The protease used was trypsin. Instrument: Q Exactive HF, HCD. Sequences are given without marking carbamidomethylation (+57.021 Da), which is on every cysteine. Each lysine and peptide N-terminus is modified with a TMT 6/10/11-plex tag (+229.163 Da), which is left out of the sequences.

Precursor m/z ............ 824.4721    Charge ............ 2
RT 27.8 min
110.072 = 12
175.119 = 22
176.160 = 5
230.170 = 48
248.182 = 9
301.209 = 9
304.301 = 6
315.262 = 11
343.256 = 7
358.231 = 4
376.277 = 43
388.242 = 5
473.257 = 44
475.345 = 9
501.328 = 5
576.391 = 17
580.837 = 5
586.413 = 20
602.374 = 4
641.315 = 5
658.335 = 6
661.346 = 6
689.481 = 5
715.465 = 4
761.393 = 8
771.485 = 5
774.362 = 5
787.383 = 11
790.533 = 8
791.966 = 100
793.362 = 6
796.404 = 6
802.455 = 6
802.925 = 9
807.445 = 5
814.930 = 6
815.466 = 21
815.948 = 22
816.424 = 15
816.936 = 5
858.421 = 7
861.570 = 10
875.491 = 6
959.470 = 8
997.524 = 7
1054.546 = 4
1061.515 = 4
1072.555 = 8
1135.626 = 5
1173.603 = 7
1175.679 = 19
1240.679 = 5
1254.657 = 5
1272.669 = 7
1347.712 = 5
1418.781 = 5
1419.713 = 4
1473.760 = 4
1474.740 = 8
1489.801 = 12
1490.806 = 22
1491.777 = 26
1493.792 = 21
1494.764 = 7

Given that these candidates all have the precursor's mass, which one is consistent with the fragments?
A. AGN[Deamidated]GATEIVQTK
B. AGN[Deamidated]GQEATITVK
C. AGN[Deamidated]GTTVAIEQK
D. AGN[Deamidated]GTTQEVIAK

AGN[Deamidated]GQEATITVK, candidate B. b and y ion matches: 7 for A, 17 for B, 7 for C and 7 for D.

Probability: 99%
Assignments: 230.170 = tag ion, 301.209 = b1, 358.231 = b2, 376.277 = y1, 473.257 = b3, 475.345 = y2, 576.391 = y3, 641.315 = b5-17, 658.335 = b5, 689.481 = y4, 787.383 = b6, 790.533 = y5, 815.466 = parent-18^2+, 815.948 = parent-17^2+, 858.421 = b7, 861.570 = y6, 959.470 = b8, 1054.546 = b9-18, 1072.555 = b9, 1173.603 = b10, 1175.679 = y9, 1254.657 = b11-18, 1272.669 = b11